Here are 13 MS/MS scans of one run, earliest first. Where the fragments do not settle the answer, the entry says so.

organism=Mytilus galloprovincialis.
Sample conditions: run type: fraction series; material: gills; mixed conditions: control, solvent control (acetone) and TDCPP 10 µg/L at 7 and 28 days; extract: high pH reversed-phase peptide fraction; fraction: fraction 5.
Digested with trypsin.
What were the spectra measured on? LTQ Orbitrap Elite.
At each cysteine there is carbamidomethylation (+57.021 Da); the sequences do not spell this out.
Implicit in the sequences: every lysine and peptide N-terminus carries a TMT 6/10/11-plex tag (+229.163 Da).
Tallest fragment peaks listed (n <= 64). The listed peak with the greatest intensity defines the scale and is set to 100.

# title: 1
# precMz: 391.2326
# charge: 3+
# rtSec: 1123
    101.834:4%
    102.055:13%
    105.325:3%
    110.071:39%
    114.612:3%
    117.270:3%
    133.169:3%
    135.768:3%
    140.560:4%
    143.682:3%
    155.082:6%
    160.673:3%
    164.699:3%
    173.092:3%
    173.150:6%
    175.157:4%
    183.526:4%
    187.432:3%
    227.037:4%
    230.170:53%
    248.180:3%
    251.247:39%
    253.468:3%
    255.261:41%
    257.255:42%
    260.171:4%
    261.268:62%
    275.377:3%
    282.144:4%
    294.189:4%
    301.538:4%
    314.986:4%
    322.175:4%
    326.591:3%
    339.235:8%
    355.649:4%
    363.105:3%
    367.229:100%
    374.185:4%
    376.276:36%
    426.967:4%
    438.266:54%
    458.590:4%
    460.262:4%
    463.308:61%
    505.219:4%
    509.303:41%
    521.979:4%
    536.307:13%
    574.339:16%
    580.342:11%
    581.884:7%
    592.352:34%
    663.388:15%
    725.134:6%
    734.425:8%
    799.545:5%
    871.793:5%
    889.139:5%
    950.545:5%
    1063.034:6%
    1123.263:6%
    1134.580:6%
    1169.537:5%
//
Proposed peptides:
#1 HAAAESK (confident)
Calculated monoisotopic mass: 1170.6763 Da
Intensity explained: 56%
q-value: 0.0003
Precursor neutral mass: 1170.676 Da
Residues the ladder does not order: none
What each peak is:
- y1, 376.28
- y2, 463.31
- y3, 592.35
- y4, 663.39
- y5, 734.43
- b1, 367.23
- b2, 438.27
- b3, 509.30
- b4, 580.34
- y3-18, 574.34
- a1, 339.24
- E immonium, 102.06
- H immonium, 110.07
- cleaved tag, 230.17

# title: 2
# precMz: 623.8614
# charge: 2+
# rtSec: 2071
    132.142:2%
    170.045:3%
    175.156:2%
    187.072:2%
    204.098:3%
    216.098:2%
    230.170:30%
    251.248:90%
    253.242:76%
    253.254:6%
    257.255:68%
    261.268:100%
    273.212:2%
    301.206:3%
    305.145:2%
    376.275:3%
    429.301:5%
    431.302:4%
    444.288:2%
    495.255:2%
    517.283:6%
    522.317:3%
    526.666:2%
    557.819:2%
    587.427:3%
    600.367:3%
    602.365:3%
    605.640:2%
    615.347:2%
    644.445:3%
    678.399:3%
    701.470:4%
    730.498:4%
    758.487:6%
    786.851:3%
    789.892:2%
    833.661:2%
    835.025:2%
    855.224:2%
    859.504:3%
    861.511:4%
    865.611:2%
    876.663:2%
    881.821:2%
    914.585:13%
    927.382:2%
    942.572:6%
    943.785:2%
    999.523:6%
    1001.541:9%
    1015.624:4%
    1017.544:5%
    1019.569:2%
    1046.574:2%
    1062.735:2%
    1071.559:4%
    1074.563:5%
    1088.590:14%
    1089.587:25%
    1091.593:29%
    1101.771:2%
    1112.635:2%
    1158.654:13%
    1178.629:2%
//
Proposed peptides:
#1 KGGGPSTNA (probable)
Calculated monoisotopic mass: 1245.7083 Da
Intensity explained: 13%
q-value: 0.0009
Precursor neutral mass: 1245.708 Da
Residues the ladder does not order: P5-S6, N8-A9
What each peak is:
- y2, 204.10
- y3, 305.15
- b1, 587.43
- b2, 644.45
- b3, 701.47
- b4, 758.49
- b6, 942.57
- b7^2, 522.32
- y2-17, 187.07
- a4, 730.50
- a6, 914.59
- parent-17^2, 615.35
- cleaved tag, 230.17

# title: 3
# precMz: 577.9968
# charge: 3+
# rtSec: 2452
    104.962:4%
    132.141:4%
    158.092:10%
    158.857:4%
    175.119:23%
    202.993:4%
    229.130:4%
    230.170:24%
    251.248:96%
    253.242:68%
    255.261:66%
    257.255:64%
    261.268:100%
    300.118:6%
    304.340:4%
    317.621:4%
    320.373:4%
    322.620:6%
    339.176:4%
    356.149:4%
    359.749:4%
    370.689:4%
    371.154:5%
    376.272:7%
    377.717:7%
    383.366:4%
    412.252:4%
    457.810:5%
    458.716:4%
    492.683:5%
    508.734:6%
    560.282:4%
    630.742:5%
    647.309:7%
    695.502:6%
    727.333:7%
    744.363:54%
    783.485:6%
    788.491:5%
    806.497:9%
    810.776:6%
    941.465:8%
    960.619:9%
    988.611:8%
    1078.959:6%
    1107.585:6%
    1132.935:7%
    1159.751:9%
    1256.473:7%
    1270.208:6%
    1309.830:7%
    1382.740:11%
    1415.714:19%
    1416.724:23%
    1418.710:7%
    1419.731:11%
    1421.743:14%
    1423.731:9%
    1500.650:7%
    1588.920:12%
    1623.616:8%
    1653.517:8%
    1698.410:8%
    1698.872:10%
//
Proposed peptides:
#1 GKGSTVPSDAQAR (probable)
Calculated monoisotopic mass: 1730.9681 Da
Intensity explained: 18%
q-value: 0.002
From protein: LisH domain-containing protein (MGAL_10B076259, A0A8B6CVC7)
Organism: Mytilus galloprovincialis
Precursor neutral mass: 1730.969 Da
Residues the ladder does not order: G1-S4, T5-V6, D9-A12
What each peak is:
- y1, 175.12
- y5, 560.28
- y6, 647.31
- y7, 744.36
- b4, 788.49
- b6, 988.61
- y1-17, 158.09
- y2-17, 229.13
- y7-17, 727.33
- a6, 960.62
- cleaved tag, 230.17

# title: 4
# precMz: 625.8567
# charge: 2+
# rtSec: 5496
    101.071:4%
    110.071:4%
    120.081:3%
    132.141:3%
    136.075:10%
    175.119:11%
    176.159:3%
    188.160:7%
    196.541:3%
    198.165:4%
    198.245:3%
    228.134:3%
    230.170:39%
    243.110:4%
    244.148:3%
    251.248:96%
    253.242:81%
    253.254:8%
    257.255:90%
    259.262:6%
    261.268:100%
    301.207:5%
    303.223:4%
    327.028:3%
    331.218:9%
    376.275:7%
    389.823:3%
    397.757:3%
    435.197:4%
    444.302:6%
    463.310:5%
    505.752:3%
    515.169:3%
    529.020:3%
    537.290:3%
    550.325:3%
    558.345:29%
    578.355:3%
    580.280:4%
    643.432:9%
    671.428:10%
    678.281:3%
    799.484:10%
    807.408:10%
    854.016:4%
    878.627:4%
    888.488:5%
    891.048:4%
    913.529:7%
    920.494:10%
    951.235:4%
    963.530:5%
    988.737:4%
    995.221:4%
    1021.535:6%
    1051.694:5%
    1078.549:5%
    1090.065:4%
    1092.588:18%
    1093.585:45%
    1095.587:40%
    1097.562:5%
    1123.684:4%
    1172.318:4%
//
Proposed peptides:
#1 TINIQNYR (confident)
Calculated monoisotopic mass: 1249.6982 Da
Intensity explained: 22%
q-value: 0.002
Precursor neutral mass: 1249.699 Da
Residues the ladder does not order: none
What each peak is:
- y1, 175.12
- y4, 580.28
- y6, 807.41
- y7, 920.49
- b1, 331.22
- b2, 444.30
- b3, 558.35
- b4, 671.43
- b5, 799.48
- b6, 913.53
- y3-17, 435.20
- a1, 303.22
- a4, 643.43
- Q immonium, 101.07
- Y immonium, 136.08
- cleaved tag, 230.17

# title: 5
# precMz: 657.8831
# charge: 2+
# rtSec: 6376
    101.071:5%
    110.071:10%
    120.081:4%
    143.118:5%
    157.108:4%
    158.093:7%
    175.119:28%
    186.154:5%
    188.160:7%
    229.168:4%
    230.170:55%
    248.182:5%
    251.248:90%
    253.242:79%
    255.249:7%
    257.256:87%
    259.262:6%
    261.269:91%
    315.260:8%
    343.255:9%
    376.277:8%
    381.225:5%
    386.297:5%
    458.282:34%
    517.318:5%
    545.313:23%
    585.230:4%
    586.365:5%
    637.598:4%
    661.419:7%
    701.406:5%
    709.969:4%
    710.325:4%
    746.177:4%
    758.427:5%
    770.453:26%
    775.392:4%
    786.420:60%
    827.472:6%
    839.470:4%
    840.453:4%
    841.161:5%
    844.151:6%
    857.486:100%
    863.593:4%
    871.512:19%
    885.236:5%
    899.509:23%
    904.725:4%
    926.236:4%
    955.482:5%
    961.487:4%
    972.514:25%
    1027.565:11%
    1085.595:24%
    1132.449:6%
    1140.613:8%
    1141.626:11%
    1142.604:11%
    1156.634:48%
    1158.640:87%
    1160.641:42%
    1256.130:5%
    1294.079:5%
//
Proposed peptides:
#1 LDSPSGIQIR (confident)
Calculated monoisotopic mass: 1313.7506 Da
Intensity explained: 39%
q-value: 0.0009
From protein: Dynein heavy chain tail domain-containing protein (MGAL_10B018275, A0A8B6FLH4)
Organism: Mytilus galloprovincialis
Precursor neutral mass: 1313.752 Da
Residues the ladder does not order: P4-S5
What each peak is:
- y1, 175.12
- y5, 586.37
- y7, 770.45
- y8, 857.49
- y9, 972.51
- b1, 343.26
- b2, 458.28
- b3, 545.31
- b6, 786.42
- b7, 899.51
- b8, 1027.57
- y1-18, 157.11
- y1-17, 158.09
- y8-18, 839.47
- y8-17, 840.45
- y9-17, 955.48
- a1, 315.26
- a3, 517.32
- a6, 758.43
- a7, 871.51
- Q immonium, 101.07
- cleaved tag, 230.17

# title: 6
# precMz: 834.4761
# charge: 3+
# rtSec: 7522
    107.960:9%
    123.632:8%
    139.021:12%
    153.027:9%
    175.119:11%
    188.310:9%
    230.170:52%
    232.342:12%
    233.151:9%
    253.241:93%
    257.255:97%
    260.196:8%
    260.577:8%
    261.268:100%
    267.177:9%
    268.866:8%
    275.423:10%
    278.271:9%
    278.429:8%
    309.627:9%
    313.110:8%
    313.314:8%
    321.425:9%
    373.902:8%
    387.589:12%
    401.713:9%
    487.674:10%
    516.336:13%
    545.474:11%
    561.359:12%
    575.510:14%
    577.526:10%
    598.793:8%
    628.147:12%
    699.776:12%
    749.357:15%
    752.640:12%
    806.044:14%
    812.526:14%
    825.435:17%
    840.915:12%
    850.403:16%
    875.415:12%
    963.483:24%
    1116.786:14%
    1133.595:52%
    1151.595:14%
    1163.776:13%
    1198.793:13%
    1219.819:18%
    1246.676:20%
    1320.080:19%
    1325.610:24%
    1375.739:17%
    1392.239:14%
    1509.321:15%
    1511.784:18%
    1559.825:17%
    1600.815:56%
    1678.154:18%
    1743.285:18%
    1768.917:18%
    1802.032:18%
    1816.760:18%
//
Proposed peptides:
#1 SNIKPEQIGIITPYEGQR (probable)
Calculated monoisotopic mass: 2500.4055 Da
Intensity explained: 22%
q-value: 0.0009
From protein: Regulator of nonsense transcripts 1 (MGAL_10B032222, A0A8B6E947)
Organism: Mytilus galloprovincialis
Precursor neutral mass: 2500.406 Da
Residues the ladder does not order: S1-K4, P5-Q7, G9-I10, P13-Q17
What each peak is:
- y1, 175.12
- y6, 749.36
- y7, 850.40
- y8, 963.48
- y10, 1133.60
- y11, 1246.68
- y14, 1600.82
- a3, 516.34
- cleaved tag, 230.17

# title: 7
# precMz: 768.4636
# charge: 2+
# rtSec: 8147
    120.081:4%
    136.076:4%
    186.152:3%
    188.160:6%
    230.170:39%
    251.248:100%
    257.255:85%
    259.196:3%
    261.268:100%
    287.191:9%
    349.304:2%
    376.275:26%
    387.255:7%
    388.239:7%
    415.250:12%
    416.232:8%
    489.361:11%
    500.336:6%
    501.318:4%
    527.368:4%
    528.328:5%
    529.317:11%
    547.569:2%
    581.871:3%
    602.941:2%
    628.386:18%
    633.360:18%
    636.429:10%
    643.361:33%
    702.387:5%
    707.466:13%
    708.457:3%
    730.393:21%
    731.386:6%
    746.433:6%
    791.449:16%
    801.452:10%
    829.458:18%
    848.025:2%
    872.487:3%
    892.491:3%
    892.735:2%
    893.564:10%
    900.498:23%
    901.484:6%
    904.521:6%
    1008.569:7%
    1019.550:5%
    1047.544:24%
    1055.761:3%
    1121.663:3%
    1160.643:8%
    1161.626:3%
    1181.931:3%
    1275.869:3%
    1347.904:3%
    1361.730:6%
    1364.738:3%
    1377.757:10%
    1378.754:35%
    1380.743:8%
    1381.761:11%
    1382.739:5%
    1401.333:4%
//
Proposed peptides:
#1 GQIDSVAFIK (confident)
Calculated monoisotopic mass: 1534.9125 Da
Intensity explained: 31%
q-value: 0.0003
From protein: IF rod domain-containing protein (MGAL_10B045472, A0A8B6FYZ0)
Organism: Mytilus galloprovincialis
Precursor neutral mass: 1534.913 Da
Residues the ladder does not order: none
What each peak is:
- y1, 376.28
- y2, 489.36
- y3, 636.43
- y4, 707.47
- y6, 893.56
- b1, 287.19
- b2, 415.25
- b3, 528.33
- b4, 643.36
- b5, 730.39
- b6, 829.46
- b7, 900.50
- b9, 1160.64
- a1, 259.20
- a2, 387.26
- a3, 500.34
- F immonium, 120.08
- cleaved tag, 230.17

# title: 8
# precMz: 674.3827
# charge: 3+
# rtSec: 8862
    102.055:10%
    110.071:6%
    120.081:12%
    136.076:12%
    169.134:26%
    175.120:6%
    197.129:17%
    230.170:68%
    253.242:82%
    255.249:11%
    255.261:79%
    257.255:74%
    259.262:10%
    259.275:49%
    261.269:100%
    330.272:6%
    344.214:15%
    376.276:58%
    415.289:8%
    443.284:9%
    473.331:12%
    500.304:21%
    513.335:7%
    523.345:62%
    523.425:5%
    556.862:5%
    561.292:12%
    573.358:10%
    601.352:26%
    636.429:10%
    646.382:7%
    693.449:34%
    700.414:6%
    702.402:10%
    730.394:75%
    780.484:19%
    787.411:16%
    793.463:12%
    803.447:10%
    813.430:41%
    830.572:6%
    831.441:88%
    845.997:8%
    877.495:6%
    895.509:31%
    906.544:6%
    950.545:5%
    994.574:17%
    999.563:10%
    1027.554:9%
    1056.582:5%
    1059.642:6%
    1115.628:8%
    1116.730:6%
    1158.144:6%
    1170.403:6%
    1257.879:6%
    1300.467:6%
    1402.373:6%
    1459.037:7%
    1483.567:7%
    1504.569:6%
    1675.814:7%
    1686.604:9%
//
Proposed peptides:
#1 NVGTETPVVDSGLFK (confident)
Calculated monoisotopic mass: 2020.1247 Da
Intensity explained: 53%
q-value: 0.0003
From protein: Tetraspanin (MGAL_10B002693, A0A8B6F9W7)
Organism: Mytilus galloprovincialis
Precursor neutral mass: 2020.126 Da
Residues the ladder does not order: P7-V8
What each peak is:
- y1, 376.28
- y2, 523.35
- y3, 636.43
- y4, 693.45
- y5, 780.48
- y6, 895.51
- y7, 994.57
- y10^2, 646.38
- b1, 344.21
- b2, 443.28
- b3, 500.30
- b4, 601.35
- b5, 730.39
- b6, 831.44
- b8, 1027.55
- y6-18, 877.50
- b6-18, 813.43
- a2, 415.29
- a4, 573.36
- a5, 702.40
- a6, 803.45
- a8, 999.56
- PV-28 internal, 169.13
- PV internal, 197.13
- E immonium, 102.06
- F immonium, 120.08
- cleaved tag, 230.17

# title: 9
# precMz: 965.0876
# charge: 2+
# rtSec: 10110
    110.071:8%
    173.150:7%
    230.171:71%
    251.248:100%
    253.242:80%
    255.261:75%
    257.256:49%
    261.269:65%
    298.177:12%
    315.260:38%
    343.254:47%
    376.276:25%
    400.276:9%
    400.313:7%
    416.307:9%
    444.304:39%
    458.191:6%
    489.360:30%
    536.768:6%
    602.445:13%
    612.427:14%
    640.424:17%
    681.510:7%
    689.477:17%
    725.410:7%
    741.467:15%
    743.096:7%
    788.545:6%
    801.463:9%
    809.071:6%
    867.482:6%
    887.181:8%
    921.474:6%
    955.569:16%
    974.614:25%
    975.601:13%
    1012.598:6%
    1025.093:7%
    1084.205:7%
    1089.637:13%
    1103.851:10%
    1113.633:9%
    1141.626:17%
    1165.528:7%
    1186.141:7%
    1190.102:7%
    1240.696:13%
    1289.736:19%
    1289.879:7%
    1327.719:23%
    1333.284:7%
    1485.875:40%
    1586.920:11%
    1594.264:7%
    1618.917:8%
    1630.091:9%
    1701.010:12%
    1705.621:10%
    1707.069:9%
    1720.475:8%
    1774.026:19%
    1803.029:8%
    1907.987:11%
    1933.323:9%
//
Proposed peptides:
#1 LTPVTVDGEVSILK (confident)
Calculated monoisotopic mass: 1928.1600 Da
Intensity explained: 42%
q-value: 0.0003
Precursor neutral mass: 1928.161 Da
Residues the ladder does not order: P3-V4, G8-E9
What each peak is:
- y1, 376.28
- y2, 489.36
- y3, 602.45
- y4, 689.48
- y5, 788.55
- y7, 974.61
- y8, 1089.64
- y12, 1485.88
- y13, 1586.92
- b1, 343.25
- b2, 444.30
- b4, 640.42
- b5, 741.47
- b7, 955.57
- b9, 1141.63
- b10, 1240.70
- a1, 315.26
- a2, 416.31
- a4, 612.43
- a9, 1113.63
- TPV internal, 298.18
- cleaved tag, 230.17

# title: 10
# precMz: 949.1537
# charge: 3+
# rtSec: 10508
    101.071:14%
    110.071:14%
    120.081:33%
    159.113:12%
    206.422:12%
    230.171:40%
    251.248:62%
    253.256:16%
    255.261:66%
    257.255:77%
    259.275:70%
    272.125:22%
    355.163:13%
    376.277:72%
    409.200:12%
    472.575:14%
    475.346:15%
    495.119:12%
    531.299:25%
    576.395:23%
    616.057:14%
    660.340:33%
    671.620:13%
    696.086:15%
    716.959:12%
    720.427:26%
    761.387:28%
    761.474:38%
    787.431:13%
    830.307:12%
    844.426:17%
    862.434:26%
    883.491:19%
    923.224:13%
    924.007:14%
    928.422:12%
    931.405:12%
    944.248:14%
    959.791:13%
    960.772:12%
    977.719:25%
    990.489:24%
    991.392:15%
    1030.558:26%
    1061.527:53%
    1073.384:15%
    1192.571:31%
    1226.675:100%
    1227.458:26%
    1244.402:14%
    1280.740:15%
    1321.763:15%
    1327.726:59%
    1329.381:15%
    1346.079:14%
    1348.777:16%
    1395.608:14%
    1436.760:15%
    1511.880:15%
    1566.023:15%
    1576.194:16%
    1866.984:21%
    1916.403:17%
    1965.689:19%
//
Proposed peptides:
#1 SVDETTQAMAFDGINFQGQSLK (probable)
Calculated monoisotopic mass: 2844.4370 Da
Intensity explained: 29%
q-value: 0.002
From protein: Splicing factor U2AF subunit (MGAL_10B034393, A0A8B6BYF1)
Organism: Mytilus galloprovincialis
Precursor neutral mass: 2844.439 Da
Residues the ladder does not order: S1-D3, A10-Q17, G18-Q19, S20-L21
What each peak is:
- y1, 376.28
- y3, 576.40
- y5, 761.47
- b3, 531.30
- b4, 660.34
- b5, 761.39
- b6, 862.43
- b7, 990.49
- b8, 1061.53
- b9, 1192.57
- b6-18, 844.43
- Q immonium, 101.07
- F immonium, 120.08
- cleaved tag, 230.17

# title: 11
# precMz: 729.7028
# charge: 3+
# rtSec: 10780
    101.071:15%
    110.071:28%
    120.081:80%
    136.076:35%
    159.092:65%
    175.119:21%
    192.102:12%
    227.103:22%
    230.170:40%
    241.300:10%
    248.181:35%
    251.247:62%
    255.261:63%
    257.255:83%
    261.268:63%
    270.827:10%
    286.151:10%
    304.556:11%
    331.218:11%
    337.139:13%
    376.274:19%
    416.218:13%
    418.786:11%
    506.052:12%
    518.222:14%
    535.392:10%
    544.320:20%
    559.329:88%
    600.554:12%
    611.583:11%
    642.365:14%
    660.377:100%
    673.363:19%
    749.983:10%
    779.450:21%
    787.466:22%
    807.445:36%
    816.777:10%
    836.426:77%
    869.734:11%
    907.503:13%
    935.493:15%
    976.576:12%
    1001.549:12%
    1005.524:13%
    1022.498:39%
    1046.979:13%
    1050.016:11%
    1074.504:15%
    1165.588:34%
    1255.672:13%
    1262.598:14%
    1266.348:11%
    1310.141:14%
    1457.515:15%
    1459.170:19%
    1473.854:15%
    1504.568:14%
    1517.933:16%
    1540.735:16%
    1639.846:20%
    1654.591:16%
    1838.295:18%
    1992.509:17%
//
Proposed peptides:
#1 TLDTFQTEWYELQQR (confident)
Calculated monoisotopic mass: 2186.0847 Da
Intensity explained: 45%
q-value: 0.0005
From protein: Sperm-associated antigen 16 protein (MGAL_10B035257, A0A8B6CBF6)
Organism: Mytilus galloprovincialis
Precursor neutral mass: 2186.087 Da
Residues the ladder does not order: L2-D3, Q6-E8, L12-Q14
What each peak is:
- y1, 175.12
- y4, 544.32
- y5, 673.36
- y6, 836.43
- y7, 1022.50
- b1, 331.22
- b3, 559.33
- b4, 660.38
- b5, 807.45
- b8, 1165.59
- y2-17, 286.15
- b4-18, 642.37
- a5, 779.45
- Q immonium, 101.07
- F immonium, 120.08
- Y immonium, 136.08
- W immonium, 159.09
- cleaved tag, 230.17

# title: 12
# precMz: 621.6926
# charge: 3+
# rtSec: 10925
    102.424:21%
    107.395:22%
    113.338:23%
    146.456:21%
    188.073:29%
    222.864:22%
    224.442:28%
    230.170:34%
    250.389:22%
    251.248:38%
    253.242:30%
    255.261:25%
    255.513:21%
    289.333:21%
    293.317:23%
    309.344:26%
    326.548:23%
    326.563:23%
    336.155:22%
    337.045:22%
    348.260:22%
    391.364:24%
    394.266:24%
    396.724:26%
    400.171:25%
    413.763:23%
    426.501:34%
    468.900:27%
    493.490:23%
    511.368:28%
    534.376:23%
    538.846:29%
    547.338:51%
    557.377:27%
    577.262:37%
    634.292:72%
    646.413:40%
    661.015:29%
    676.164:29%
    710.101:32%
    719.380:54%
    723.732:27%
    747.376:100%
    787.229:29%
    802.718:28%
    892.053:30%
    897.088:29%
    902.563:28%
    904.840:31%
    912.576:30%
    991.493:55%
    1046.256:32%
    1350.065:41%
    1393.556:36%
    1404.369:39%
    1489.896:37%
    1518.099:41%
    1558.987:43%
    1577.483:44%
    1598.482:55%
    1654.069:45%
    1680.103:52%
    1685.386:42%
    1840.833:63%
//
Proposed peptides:
#1 SDDSIPFLLVGNK (probable)
Calculated monoisotopic mass: 1862.0555 Da
Intensity explained: 19%
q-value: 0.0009
From protein: small monomeric GTPase (MGAL_10B004323, A0A8B6BL53)
Organism: Mytilus galloprovincialis
Precursor neutral mass: 1862.056 Da
Residues the ladder does not order: S1-S4, P6-F7, G11-K13
What each peak is:
- y3, 547.34
- y4, 646.41
- b4, 634.29
- b5, 747.38
- b7, 991.49
- a5, 719.38
- cleaved tag, 230.17

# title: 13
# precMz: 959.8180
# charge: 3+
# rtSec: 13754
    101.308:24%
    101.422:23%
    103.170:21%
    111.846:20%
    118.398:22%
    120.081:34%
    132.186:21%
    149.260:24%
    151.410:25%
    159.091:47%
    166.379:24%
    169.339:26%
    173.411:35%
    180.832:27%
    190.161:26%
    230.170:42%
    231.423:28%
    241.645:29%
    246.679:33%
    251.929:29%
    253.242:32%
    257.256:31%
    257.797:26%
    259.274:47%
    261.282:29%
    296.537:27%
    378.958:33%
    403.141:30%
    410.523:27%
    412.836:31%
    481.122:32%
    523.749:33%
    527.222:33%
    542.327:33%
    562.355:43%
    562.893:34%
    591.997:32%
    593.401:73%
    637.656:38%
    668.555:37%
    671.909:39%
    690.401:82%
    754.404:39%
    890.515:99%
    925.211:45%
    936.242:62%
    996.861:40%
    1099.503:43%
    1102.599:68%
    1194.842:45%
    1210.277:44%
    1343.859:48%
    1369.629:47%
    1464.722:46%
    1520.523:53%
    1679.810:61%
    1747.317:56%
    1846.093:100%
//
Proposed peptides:
#1 LAFELSPDWQIDYESYEWK (possible)
Precursor neutral mass: 2876.432 Da
What each peak is:
- y2, 562.36
- b4, 690.40
- b6, 890.52
- b8, 1102.60
- F immonium, 120.08
- W immonium, 159.09
- cleaved tag, 230.17